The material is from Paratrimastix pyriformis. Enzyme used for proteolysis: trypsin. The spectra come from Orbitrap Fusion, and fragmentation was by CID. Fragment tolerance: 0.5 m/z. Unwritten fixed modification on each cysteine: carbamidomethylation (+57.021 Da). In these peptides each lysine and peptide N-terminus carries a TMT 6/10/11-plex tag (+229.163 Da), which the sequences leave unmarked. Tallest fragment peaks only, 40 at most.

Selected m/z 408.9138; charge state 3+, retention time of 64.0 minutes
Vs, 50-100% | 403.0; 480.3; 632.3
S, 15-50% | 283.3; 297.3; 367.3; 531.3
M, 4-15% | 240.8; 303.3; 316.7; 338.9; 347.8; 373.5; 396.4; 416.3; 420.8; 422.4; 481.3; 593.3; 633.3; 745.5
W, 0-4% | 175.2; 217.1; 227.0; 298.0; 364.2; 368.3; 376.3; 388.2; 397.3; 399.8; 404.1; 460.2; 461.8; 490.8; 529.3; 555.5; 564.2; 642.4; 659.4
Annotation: 403.0 (p-H2O+++); 632.3 (y5+); 480.3 (b2+); 297.3 (b3++); 367.3 (b1+); 531.3 (y4+); 338.9 (b4-H2O++); 416.3 (y3+); 347.8 (b4++); 633.3 (y5+ M+1); 240.8 (b2++); 593.3 (b3+); 396.4 (b5-H2O++); 316.7 (y5++); 373.5 (y6++); 481.3 (b2+ M+1); 303.3 (y2+); 745.5 (y6+); 175.2 (y1+); 368.3 (b1+ M+1); 461.8 (b6++)
Suggested sequence: HLLTDLQR (confidence 0.99)
Monoisotopic mass: 1223.7189 Da; Mass error: +0.5 ppm; Bonds covered: 7 of 7; From protein: Ribosome biogenesis protein BRX1 (PAPYR_2940, A0ABQ8USL6); Measured neutral mass: 1223.720 Da